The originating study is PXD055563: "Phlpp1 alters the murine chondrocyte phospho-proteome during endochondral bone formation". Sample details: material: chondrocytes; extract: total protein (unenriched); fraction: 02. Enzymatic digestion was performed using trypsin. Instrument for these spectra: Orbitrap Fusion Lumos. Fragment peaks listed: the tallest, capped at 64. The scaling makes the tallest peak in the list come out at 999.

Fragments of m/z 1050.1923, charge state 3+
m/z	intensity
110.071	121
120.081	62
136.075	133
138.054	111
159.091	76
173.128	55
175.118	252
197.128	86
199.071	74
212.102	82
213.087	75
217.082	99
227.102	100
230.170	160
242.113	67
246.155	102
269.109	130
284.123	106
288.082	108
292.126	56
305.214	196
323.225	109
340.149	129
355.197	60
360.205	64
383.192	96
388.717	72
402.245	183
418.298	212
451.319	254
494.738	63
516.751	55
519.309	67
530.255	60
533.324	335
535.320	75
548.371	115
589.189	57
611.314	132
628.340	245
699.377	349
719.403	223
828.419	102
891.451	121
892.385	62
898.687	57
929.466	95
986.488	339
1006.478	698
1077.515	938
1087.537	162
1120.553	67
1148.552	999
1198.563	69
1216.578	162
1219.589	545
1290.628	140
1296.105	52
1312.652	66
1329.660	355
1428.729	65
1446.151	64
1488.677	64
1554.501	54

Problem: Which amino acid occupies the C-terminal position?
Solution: Arginine, R.

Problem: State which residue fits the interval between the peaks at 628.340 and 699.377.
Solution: Gap of 71.037 observed, consistent with residue mass 71.037 for alanine (A).

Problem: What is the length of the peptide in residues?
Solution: It contains 28 residues.

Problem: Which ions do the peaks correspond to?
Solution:
ion	m/z
y1	175.118
y2	246.155
y4	402.245
y6	628.340
y7	699.377
y8	828.419
y9	929.466
y10	986.488
y11	1087.537
y12	1216.578
y13	1329.660
y14	1428.729
b1	418.298
b2	533.324
b3	719.403
b5	891.451
b6	1006.478
b7	1077.515
b8	1148.552
b9	1219.589
b10	1290.628
y6-NH3	611.314
y12-H2O	1198.563
y23-H2O^2	1120.553
b12-H2O	1488.677
int. SE-H2O	199.071
int. SE	217.082
int. PE	227.102
int. PEG	284.123
int. GDD	288.082
int. PEGV	383.192
W immonium	159.091
whole tag	305.214

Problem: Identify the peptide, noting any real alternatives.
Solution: (tmtpro)-IDWGDDAAAASEITVLETGTEAPEGVAR (0.99)

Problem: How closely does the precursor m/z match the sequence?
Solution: The mass error is +0.6 ppm, as the calculated m/z is 1050.1917.